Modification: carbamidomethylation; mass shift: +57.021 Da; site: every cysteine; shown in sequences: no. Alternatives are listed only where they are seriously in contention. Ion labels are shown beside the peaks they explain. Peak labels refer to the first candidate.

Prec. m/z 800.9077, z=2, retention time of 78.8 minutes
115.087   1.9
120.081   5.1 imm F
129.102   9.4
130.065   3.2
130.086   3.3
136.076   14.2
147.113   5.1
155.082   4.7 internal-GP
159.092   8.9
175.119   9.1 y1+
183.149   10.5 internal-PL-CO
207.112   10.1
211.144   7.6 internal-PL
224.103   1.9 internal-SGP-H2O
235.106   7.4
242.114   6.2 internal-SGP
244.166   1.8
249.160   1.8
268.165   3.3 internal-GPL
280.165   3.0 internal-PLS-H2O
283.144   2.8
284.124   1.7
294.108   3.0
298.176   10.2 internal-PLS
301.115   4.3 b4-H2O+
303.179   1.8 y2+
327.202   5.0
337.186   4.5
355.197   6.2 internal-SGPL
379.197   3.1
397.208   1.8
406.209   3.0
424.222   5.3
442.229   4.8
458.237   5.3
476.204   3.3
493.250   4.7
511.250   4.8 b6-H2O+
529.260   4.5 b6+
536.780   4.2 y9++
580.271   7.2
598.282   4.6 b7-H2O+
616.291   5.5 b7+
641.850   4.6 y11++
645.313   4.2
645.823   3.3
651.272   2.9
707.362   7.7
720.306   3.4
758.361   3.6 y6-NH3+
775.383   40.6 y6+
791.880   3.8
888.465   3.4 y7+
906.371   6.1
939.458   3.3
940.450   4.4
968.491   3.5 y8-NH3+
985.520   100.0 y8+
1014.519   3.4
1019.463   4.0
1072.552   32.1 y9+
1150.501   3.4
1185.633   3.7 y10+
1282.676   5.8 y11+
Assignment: SSSGPLSPLPNNFQR, 99%
Mods: none | Molecular formula: C69H109N21O23 | Calculated monoisotopic mass: 1599.8005 Da | Precursor error: +0.2 ppm | Matched intensity: 63% | Backbone bonds with an ion: 8 of 14 | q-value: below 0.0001 | Taxon: Nematostella vectensis | Residues the ladder does not order: S1-G4, P10-F13

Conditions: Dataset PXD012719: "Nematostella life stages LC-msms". Material from Nematostella vectensis was analysed. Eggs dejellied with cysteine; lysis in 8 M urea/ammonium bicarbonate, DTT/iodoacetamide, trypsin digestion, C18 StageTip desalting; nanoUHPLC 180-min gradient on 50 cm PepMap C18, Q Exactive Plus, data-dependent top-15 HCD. The enzyme used for digestion was trypsin. MS2 fragmentation method: HCD.